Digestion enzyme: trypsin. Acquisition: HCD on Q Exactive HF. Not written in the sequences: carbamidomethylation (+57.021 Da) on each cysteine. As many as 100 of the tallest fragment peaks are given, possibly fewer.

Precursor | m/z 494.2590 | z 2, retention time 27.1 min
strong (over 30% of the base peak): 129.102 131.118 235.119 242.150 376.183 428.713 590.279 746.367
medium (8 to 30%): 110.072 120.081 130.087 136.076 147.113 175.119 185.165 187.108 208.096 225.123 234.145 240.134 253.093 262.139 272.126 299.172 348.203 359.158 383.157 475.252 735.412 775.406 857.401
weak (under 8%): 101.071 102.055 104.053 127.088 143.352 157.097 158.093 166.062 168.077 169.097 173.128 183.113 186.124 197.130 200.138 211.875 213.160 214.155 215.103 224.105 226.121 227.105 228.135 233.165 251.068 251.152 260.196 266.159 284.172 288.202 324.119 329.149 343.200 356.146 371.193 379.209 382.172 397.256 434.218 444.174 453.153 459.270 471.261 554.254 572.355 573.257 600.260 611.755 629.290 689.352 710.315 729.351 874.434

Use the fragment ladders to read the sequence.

Precursor neutral mass is 986.503 Da (m/z 494.2590, charge state 2+).

From a start of water plus a proton (19.018), the y ions read from the C-terminal end:
y1 147.113: +128.095 = K
y2 262.139: +115.026 = D
y3 376.183: +114.044 = N
y4 475.252: +99.069 = V
y5 590.279: +115.027 = D
y6 689.352: +99.073 = V
y7 746.367: +57.015 = G
y8 874.434: +128.067 = Q
The whole peptide (MH+) lies 113.08 above the last y ion, matching L/I

b series, N-terminal end first, starting from the mass of a proton (1.007):
b2 242.150: +241.143 = maybe L/I + Q; order not shown
b3 299.172: +57.022 = G

The matched peptide is LQGVDVNDK, calculated mass 986.503 Da. These steps cannot tell L from I.

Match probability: 99%
Matched peaks: {"101.071": "Q immonium", "129.102": "y1-H2O+", "130.087": "y1-NH3+", "147.113": "y1+", "157.097": "internal GV", "187.108": "internal VD-CO", "214.155": "a2+", "215.103": "internal VD", "225.123": "b2-NH3+", "242.150": "b2+", "262.139": "y2+", "272.126": "internal GVD", "299.172": "b3+", "329.149": "internal DVN", "359.158": "y3-NH3+", "371.193": "internal GVDV", "376.183": "y3+", "428.713": "y8-H2O++", "444.174": "internal DVND", "475.252": "y4+", "573.257": "y5-NH3+", "590.279": "y5+", "689.352": "y6+", "746.367": "y7+", "857.401": "y8-NH3+", "874.434": "y8+"}